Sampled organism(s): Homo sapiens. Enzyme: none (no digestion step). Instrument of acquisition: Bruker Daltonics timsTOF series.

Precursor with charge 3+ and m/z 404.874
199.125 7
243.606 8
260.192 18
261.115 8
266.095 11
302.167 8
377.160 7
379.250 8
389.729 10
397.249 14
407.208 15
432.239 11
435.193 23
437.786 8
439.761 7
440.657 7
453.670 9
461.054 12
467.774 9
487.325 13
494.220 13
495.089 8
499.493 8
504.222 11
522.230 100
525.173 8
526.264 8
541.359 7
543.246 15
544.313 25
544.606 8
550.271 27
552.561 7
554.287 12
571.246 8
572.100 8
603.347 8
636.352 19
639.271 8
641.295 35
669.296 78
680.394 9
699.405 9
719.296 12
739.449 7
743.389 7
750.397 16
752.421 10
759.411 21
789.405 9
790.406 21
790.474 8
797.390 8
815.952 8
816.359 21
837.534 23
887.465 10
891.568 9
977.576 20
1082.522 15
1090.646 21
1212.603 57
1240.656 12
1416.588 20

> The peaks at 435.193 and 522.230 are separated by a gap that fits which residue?
gap=87.037; residue=serine (S); residue mass=87.032

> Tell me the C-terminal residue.
L/I (leucine or isoleucine).

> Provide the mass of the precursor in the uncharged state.
Neutral mass = 3 × (m/z − 1.00728) = 1211.600 Da.

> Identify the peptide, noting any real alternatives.
1. DRYSFFHKL (prob. 0.99)

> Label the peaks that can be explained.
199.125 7 y3(2+)
243.606 8 n/a
260.192 18 y2
261.115 8 n/a
266.095 11 n/a
302.167 8 n/a
377.160 7 n/a
379.250 8 n/a
389.729 10 y6(2+)
397.249 14 y3
407.208 15 a3
432.239 11 n/a
435.193 23 b3
437.786 8 n/a
439.761 7 n/a
440.657 7 n/a
453.670 9 n/a
461.054 12 n/a
467.774 9 n/a
487.325 13 n/a
494.220 13 n/a
495.089 8 n/a
499.493 8 n/a
504.222 11 b4-H2O
522.230 100 b4
525.173 8 n/a
526.264 8 n/a
541.359 7 n/a
543.246 15 n/a
544.313 25 y4
544.606 8 n/a
550.271 27 n/a
552.561 7 n/a
554.287 12 n/a
571.246 8 n/a
572.100 8 n/a
603.347 8 n/a
636.352 19 n/a
639.271 8 n/a
641.295 35 a5
669.296 78 b5
680.394 9 n/a
699.405 9 n/a
719.296 12 n/a
739.449 7 n/a
743.389 7 n/a
750.397 16 n/a
752.421 10 n/a
759.411 21 n/a
789.405 9 n/a
790.406 21 n/a
790.474 8 n/a
797.390 8 n/a
815.952 8 n/a
816.359 21 b6
837.534 23 n/a
887.465 10 n/a
891.568 9 n/a
977.576 20 n/a
1082.522 15 n/a
1090.646 21 n/a
1212.603 57 precursor
1240.656 12 n/a
1416.588 20 n/a